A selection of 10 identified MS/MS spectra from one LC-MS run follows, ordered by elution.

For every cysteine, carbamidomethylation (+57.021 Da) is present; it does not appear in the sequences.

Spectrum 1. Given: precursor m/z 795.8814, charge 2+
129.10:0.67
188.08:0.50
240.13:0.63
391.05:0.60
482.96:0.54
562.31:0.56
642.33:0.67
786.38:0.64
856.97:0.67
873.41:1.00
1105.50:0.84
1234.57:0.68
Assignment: KEVETMSGSPAGQGGR
Match confidence: 90%
Monoisotopic mass: 1589.7468 Da | Precursor mass error: +0.9 ppm | Bond coverage: 5 of 15 | From protein: Uncharacterized protein (KXV57_009409, A0A229WLW4) | Protein's organism: Aspergillus fumigatus | Order taken from the database: K1-V3, T5-M6, G8-S9, P10-R16
Marked peaks:
873.41: y10+
1105.50: y12+
1234.57: y13+
642.33: y7+
786.38: y9+
240.13: b2-H2O+

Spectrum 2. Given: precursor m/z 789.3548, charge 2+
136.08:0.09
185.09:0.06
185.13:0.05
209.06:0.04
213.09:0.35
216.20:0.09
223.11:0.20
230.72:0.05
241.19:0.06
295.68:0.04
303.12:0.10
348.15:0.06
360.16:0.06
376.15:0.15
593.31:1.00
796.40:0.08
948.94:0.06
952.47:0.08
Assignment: SYPDYPFDPPSHR
Match confidence: 90%
Monoisotopic mass: 1576.6947 Da | Precursor mass error: +0.2 ppm | Bond coverage: 3 of 12 | From protein: Actin cortical patch protein Sur7 (KXV57_003255, A0A229Y7E0) | Protein's organism: Aspergillus fumigatus | Order taken from the database: S1-P3, D4-Y5, P6-D8, P9-R13
Marked peaks:
593.31: y5+
213.09: internal PD
223.11: a2+
376.15: internal YPD
136.08: imm. Y
952.47: y8+
348.15: b3+
360.16: internal PFD
185.09: internal PS

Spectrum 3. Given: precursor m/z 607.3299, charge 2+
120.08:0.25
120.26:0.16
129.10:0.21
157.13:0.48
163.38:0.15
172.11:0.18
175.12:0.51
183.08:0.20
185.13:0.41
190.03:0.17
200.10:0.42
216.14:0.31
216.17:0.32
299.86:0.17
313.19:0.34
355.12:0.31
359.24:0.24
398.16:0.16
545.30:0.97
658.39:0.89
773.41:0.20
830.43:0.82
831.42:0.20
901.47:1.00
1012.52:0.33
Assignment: LAQAGDIGEIAR
Match confidence: 99%
Monoisotopic mass: 1212.6463 Da | Precursor mass error: -0.8 ppm | Bond coverage: 8 of 11 | From protein: Endoplasmic reticulum transmembrane protein (KXV57_003004, A0A8H4MWX0) | Protein's organism: Aspergillus fumigatus | Order taken from the database: L1-A2, G8-E9, I10-A11
Marked peaks:
901.47: y9+
545.30: y5+
658.39: y6+
830.43: y8+
175.12: y1+
157.13: a2+
200.10: internal AQ
185.13: b2+
313.19: b3+
1012.52: y10-NH3+
359.24: y3+
773.41: y7+
172.11: internal AQ-CO

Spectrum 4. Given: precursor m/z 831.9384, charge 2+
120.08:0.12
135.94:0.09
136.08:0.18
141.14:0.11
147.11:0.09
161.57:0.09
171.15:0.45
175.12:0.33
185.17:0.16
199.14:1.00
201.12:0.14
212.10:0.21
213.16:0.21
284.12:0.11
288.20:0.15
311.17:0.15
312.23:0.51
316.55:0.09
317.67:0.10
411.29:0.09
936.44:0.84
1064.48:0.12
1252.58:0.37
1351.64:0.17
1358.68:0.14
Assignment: VVIVSTQPYSGDEIR
Match confidence: 99%
Monoisotopic mass: 1661.8625 Da | Precursor mass error: -0.1 ppm | Bond coverage: 7 of 14 | From protein: RuvB-like helicase 2 (rvb2, Q4WKH9) | Protein's organism: Aspergillus fumigatus | Order taken from the database: S5-T6, P8-E13
Marked peaks:
199.14: b2+
936.44: y8+
312.23: b3+
171.15: a2+
1252.58: y11+
175.12: y1+
213.16: internal VI
136.08: imm. Y
1351.64: y12+
185.17: internal VI-CO
288.20: y2+
1064.48: y9+
411.29: b4+

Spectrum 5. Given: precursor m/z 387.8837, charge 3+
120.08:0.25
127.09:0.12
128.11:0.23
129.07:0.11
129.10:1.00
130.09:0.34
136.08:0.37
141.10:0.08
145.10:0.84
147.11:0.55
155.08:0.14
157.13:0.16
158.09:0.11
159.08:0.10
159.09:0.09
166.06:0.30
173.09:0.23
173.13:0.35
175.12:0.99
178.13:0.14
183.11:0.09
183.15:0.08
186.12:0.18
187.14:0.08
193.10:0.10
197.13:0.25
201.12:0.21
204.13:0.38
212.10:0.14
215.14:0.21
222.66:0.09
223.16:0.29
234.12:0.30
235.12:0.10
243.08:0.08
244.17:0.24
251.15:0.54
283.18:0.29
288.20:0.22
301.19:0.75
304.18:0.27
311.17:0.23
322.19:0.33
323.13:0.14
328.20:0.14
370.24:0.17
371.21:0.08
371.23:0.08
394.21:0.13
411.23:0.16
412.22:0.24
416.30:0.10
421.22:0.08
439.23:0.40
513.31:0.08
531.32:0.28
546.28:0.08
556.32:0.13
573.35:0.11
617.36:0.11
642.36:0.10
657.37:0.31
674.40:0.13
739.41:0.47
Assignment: TALHPGGVQPGK
Match confidence: 99%
Monoisotopic mass: 1160.6302 Da | Precursor mass error: -0.8 ppm | Bond coverage: 6 of 11 | From protein: Phosphoenolpyruvate carboxykinase (ATP) (KXV57_008174, A0A229XXV6) | Protein's organism: Aspergillus fumigatus | Order taken from the database: T1-A2, L3-H4, G6-Q9
Marked peaks:
129.10: y1-H2O+
145.10: a2+
301.19: y3+
147.11: y1+
739.41: y8+
439.23: internal PGGVQ
204.13: y2+
130.09: y1-NH3+
322.19: internal ALH
283.18: y3-H2O+
412.22: y4-NH3+
173.09: b2+
311.17: internal PGGV
186.12: y2-H2O+
411.23: y4-H2O+
155.08: b2-H2O+
212.10: internal PGG
642.36: y7+

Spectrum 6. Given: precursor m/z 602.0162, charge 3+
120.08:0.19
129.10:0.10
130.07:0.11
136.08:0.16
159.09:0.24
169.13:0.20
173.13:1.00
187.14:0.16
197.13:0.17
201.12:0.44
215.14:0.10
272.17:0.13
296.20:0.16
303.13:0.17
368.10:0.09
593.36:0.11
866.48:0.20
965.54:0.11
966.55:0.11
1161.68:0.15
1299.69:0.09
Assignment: TVVTIEPVVSSVAHLPR
Match confidence: 90%
Monoisotopic mass: 1803.0254 Da | Precursor mass error: +0.7 ppm | Bond coverage: 6 of 16 | From protein: Extensin (KXV57_005728, A0A8H4IBQ7) | Protein's organism: Aspergillus fumigatus | Order taken from the database: T1-V2, V3-E6, P7-V8, S10-V12, A13-L15, P16-R17
Marked peaks:
173.13: a2+
201.12: b2+
866.48: y8+
169.13: internal PV-CO
197.13: internal PV
187.14: internal TI-CO
296.20: internal PVV
1161.68: y11+
272.17: y2+
965.54: y9+
593.36: y5+
215.14: internal TI

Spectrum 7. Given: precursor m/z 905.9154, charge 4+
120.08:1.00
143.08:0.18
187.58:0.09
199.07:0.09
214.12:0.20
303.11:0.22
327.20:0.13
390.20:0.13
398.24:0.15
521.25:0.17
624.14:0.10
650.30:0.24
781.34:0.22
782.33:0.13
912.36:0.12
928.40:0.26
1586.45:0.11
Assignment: AAALAVGYEGAGTVEFIFDNDTGEFFFMEMNTR
Match confidence: 90%
Monoisotopic mass: 3619.6276 Da | Precursor mass error: +1.4 ppm | Bond coverage: 9 of 32 | From protein: 3-methylcrotonyl-CoA carboxylase subunit alpha (MccA) (KXV57_004123, A0A9P8NIW8) | Protein's organism: Aspergillus fumigatus | Order taken from the database: V6-F26, N31-R33
Marked peaks:
120.08: imm. F
928.40: y7+
650.30: y5+
781.34: y6+
214.12: b3+
143.08: b2+
521.25: y4+
398.24: b5+
327.20: b4+
390.20: y3+

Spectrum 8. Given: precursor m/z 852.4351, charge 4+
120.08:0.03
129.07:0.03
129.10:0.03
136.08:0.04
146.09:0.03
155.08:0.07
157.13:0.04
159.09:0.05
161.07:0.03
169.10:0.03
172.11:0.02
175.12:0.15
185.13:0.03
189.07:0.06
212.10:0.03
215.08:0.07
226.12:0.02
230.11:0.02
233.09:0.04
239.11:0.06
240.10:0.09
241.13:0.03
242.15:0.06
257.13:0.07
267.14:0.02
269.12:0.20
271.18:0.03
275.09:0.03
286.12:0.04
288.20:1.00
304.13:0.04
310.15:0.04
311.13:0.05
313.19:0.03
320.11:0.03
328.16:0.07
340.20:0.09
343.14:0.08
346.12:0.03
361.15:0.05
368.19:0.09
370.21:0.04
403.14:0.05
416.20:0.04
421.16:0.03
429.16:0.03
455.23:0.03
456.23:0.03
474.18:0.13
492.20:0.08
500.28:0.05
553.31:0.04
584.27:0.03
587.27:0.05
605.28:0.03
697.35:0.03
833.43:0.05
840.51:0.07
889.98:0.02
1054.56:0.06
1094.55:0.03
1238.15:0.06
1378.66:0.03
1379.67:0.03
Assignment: GMMTAIQQAPGNVSELIGNHLSTTDIARPDIR
Match confidence: 90%
Monoisotopic mass: 3405.7133 Da | Precursor mass error: -0.6 ppm | Bond coverage: 13 of 31 | From protein: Nephrocystin 3-like N-terminal domain-containing protein (KXV57_000471, A0A9P8N8D5) | Protein's organism: Aspergillus fumigatus | Order taken from the database: G1-M2, Q7-A9, P10-V13, S14-L16, G18-D25, I26-R28, P29-D30
Marked peaks:
288.20: y2+
269.12: internal PGN
175.12: y1+
474.18: b5-H2O+
368.19: internal PGNV
492.20: b5+
215.08: internal MT-H2O
840.51: y7+
328.16: internal QQA
257.13: internal QQ
155.08: internal PG
242.15: internal IQ
1238.15: y23++
189.07: b2+
1054.56: y19++
833.43: y15++
403.14: b4-H2O+
500.28: y4+
587.27: b6-H2O+
157.13: internal AI-CO
370.21: internal IQQ
286.12: internal MTA-H2O
304.13: internal MTA
233.09: internal MT
421.16: b4+
320.11: b3+
161.07: a2+
169.10: internal AP
605.28: b6+
584.27: internal PGNVSE
271.18: y2-NH3+
313.19: internal AIQ
185.13: internal AI
889.98: y16++
226.12: internal APG

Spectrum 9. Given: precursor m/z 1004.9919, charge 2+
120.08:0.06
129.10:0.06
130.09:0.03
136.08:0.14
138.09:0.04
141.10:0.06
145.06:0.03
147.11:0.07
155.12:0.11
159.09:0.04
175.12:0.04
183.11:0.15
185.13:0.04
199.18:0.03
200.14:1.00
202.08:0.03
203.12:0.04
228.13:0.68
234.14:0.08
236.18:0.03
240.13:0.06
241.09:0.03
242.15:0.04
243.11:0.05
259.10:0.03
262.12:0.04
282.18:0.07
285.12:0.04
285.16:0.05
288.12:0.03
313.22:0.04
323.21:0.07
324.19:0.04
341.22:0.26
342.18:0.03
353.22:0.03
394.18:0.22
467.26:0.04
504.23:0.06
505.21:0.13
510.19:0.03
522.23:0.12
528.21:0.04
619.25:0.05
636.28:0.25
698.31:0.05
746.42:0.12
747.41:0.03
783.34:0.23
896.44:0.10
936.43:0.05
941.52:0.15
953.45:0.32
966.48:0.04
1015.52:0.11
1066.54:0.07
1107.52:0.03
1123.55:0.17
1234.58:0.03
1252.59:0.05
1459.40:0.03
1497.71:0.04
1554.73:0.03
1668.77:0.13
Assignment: NLIGGGSGTEGLGLFNQCSK
Match confidence: 99%
Monoisotopic mass: 2007.9684 Da | Precursor mass error: +0.4 ppm | Bond coverage: 15 of 19 | From protein: Class I hydrophobin 1 (rodA, P41746) | Protein's organism: Aspergillus fumigatus | Order taken from the database: N1-L2, S7-T9
Marked peaks:
200.14: a2+
228.13: b2+
953.45: y8+
341.22: b3+
636.28: y5+
783.34: y6+
394.18: y3+
1123.55: y10+
1668.77: y17+
505.21: y4-NH3+
522.23: y4+
896.44: y7+
234.14: y2+
1066.54: y9+
147.11: y1+
323.21: b3-H2O+
129.10: y1-H2O+
504.23: y4-H2O+
120.08: imm. F
243.11: internal NQ
1252.59: y11+
619.25: y5-NH3+
285.16: internal IGGG
936.43: y8-NH3+
262.12: internal FN
1497.71: y14+
324.19: b3-NH3+
313.22: a3+
288.12: internal GTE
130.09: y1-NH3+
1554.73: y15+
202.08: internal GGS
145.06: internal GS
1234.58: y11-H2O+

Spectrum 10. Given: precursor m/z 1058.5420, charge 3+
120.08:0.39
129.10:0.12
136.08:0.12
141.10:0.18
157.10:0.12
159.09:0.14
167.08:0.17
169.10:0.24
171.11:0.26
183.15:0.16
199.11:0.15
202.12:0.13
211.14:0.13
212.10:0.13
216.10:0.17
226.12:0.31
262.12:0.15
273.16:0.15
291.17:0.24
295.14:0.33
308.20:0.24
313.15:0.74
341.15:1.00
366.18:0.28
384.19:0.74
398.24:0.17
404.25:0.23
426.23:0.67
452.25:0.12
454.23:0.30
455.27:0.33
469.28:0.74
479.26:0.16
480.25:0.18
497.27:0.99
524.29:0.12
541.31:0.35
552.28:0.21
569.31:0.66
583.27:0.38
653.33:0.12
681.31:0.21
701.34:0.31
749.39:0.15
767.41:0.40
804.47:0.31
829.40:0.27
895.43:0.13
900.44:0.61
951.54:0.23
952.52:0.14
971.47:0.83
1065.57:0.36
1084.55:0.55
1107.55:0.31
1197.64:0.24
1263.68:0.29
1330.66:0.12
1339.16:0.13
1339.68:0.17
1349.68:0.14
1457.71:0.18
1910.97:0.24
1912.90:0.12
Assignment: APSQLPPIFNPTPQDIEMLLAAQCHLGSK
Match confidence: 99%
Monoisotopic mass: 3172.6049 Da | Precursor mass error: -0.2 ppm | Bond coverage: 17 of 28 | From protein: Small ribosomal subunit protein uS2 (rps0, Q4WYK1) | Protein's organism: Aspergillus fumigatus | Order taken from the database: A1-P2, S3-Q4, P6-I8, P11-T12, P13-I16, E17-M18, G27-K29
Marked peaks:
341.15: internal PQD
497.27: b5+
971.47: y9+
384.19: b4+
469.28: a5+
313.15: internal PSQ
426.23: internal PSQL
569.31: internal PPIFN
900.44: y8+
1084.55: y10+
120.08: imm. F
583.27: internal PQDIE
1065.57: b10+
541.31: y5+
295.14: internal PSQ-H2O
226.12: internal PQ
701.34: y6+
804.47: b8+
454.23: internal PQDI
1263.68: b12+
366.18: b4-H2O+
829.40: y7+
171.11: internal LG
291.17: y3+
169.10: b2+
1910.97: y17+
308.20: internal LPP
1197.64: y11+
404.25: y4+
951.54: b9+
1457.71: y13+
141.10: a2+
480.25: b5-NH3+
216.10: internal SQ
479.26: b5-H2O+
183.15: internal LP-CO
262.12: internal FN
273.16: y3-H2O+
199.11: internal PT
212.10: internal NP
211.14: internal LP
1339.16: y24++
524.29: y5-NH3+
1330.66: y24-NH3++
129.10: y1-H2O+

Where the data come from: This sample is of Aspergillus fumigatus CEA10 origin. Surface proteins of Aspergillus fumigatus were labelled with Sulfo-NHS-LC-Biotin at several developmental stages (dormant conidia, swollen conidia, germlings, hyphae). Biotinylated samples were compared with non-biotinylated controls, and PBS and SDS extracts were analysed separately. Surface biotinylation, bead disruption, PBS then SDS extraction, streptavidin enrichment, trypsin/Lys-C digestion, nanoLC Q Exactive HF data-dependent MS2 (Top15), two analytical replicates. Sample details: strain: CEA10; extract: SDS buffer extract. Peptides were produced with trypsin as the protease. MS instrument: Q Exactive HF.